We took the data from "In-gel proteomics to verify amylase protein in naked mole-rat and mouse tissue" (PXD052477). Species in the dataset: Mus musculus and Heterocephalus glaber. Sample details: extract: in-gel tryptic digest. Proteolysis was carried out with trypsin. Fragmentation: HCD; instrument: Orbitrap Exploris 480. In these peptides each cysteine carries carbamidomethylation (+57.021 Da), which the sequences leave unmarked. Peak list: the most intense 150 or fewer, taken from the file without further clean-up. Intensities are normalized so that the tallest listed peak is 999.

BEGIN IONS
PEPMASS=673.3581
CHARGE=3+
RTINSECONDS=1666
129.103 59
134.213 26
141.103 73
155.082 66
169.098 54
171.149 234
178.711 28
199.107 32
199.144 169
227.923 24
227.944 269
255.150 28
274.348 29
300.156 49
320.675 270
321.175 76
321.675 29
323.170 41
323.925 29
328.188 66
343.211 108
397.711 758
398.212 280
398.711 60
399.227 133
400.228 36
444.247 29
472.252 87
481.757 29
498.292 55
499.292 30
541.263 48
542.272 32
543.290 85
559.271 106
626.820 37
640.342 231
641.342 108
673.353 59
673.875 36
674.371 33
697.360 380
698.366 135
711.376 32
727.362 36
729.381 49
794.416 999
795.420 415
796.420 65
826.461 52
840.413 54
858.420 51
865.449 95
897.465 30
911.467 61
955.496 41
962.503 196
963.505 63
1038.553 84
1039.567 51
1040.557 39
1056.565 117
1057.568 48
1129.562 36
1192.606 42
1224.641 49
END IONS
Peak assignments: 343.21: y3, 472.25: y4, 543.29: y5, 640.34: y6, 320.68: y6²⁺, 697.36: y7, 794.42: y8, 397.71: y8²⁺, 865.45: y9, 962.50: y10, 481.76: y10²⁺, 1192.61: y12, 199.14: b2, 328.19: b3, 399.23: b4, 498.29: b5, 826.46: b8, 955.50: b9, 1056.57: b10, 1224.64: b12, 255.15: y2-NH3, 1038.55: b10-H2O, 729.38: b15-H2O²⁺, 171.15: a2, 673.35: precursor³⁺, 141.10: int(PA-CO), 155.08: int(PG), 169.10: int(PA), 199.11: int(TP), 300.16: int(VEA), 323.17: int(PAPG), 321.18: y6²⁺ 13C, 321.68: y6²⁺ 13C2, 398.21: y8²⁺ 13C, 398.71: y8²⁺ 13C2, 400.23: b4 13C, 499.29: b5 13C, 641.34: y6 13C, 698.37: y7 13C, 795.42: y8 13C, 796.42: y8 13C2, 963.51: y10 13C, 1057.57: b10 13C
First choice: VVEAVKAEETPAPGPAEAPR
Confidence in the match: confident
Modified residues: none; Calculated monoisotopic mass: 2017.0480 Da; Intensity explained: 84%; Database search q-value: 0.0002; Taxon: Heterocephalus glaber; Observed mass: 2017.052 Da